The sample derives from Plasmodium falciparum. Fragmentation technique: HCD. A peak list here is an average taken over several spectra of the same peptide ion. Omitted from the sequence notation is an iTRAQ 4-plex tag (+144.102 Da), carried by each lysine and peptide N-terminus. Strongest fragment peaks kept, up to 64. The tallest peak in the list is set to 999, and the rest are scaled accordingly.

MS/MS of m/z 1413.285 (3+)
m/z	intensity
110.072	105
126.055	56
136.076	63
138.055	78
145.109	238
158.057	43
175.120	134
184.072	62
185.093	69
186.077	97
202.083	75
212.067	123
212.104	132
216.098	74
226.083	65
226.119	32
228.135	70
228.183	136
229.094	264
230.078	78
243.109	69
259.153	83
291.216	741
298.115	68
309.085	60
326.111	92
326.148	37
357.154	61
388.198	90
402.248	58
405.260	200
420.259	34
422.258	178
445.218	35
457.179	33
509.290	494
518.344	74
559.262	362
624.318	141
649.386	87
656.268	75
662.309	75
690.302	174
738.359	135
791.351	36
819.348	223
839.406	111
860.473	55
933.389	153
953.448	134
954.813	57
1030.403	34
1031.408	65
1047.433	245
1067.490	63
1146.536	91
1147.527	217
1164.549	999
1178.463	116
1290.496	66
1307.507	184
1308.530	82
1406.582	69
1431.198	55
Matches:
* NEGNMENNMEVNNVNNNNQINDNNSVPNNTNDSMK (prob. 0.99)
Modified residues: only the fixed ones; Matched intensity: 78%
Assignments: {"y1": 291.216, "y2": 422.258, "y3": 509.290, "y4": 624.318, "y5": 738.359, "y6": 839.406, "y7": 953.448, "y8": 1067.490, "y9": 1164.549, "b1": 259.153, "b2": 388.198, "b3": 445.218, "b4": 559.262, "b5": 690.302, "b6": 819.348, "b7": 933.389, "b8": 1047.433, "b9": 1178.463, "b10": 1307.507, "b11": 1406.582, "y9-H2O": 1146.536, "y9-NH3": 1147.527, "b8-NH3": 1030.403, "b10-NH3": 1290.496, "a5": 662.309, "a6": 791.351, "internal NS-H2O": 184.072, "internal NS": 202.083, "internal PN": 212.104, "internal NT": 216.098, "internal IN": 228.135, "internal NN": 229.094, "internal ND": 230.078, "internal NQ": 243.109, "internal PNN": 326.148, "internal NNQ": 357.154, "internal NNNN": 457.179, "internal PNNTND": 656.268, "cleaved tag": 145.109, "b10 isotope": 1308.530}